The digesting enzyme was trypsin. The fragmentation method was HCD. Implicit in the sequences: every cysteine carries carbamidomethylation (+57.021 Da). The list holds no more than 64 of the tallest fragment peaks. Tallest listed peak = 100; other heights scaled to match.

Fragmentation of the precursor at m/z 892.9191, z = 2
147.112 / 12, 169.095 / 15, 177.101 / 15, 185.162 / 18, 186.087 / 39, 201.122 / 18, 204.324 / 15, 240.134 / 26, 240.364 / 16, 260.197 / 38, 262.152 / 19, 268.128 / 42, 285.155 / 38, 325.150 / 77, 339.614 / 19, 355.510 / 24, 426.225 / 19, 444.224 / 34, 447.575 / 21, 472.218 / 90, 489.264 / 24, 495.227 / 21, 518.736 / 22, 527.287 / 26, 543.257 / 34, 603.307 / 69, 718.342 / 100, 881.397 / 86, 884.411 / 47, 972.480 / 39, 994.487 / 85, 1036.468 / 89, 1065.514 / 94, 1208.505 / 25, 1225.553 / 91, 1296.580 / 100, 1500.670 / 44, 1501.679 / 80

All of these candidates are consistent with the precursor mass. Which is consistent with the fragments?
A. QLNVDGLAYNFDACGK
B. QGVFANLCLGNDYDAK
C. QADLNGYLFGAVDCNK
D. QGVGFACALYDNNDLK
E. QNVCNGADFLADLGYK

Candidate D, QGVGFACALYDNNDLK. Count the b and y ions that match: 1 for A, 4 for B, 1 for C, 13 for D and 1 for E.

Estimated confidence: 99%
Fragment matches:
* 147.112 = y1
* 186.087 = b2
* 260.197 = y2
* 268.128 = b3-17
* 285.155 = b3
* 325.150 = b4-17
* 472.218 = b5-17
* 489.264 = y4
* 543.257 = b6-17
* 603.307 = y5
* 718.342 = y6
* 881.397 = y7
* 884.411 = prec-17(2+)
* 994.487 = y8
* 1065.514 = y9
* 1208.505 = y10-17
* 1225.553 = y10
* 1296.580 = b12
* 1500.670 = y13